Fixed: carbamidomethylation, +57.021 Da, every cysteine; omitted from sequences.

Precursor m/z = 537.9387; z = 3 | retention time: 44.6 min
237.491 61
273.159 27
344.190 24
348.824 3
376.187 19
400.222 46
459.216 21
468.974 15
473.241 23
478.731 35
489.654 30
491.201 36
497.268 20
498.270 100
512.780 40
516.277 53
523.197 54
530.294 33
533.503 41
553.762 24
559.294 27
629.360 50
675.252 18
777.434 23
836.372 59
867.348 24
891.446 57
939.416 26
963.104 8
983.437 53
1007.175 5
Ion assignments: 273.16 -> y3 | 344.19 -> y4 | 459.22 -> b4 | 498.27 -> y6-18 | 516.28 -> y6 | 629.36 -> y7 | 836.37 -> b7 | 891.45 -> y9 | 983.44 -> b8
Best candidate: SNKEVYDFLATAGS(-h2o)K
How sure: probable
Monoisotopic mass: 1610.7940 Da
Cleavages seen: 7 of 14
Taxon: Chlamydomonas reinhardtii
Residues the ladder does not order: S1-E4, V5-Y6, A10-T11, G13-K15

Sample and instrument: The biological material was derived from Chlamydomonas reinhardtii. Sample details: material: purified mitochondria; extract: immunoprecipitation eluate. Digested with trypsin. Acquisition instrument: Q Exactive.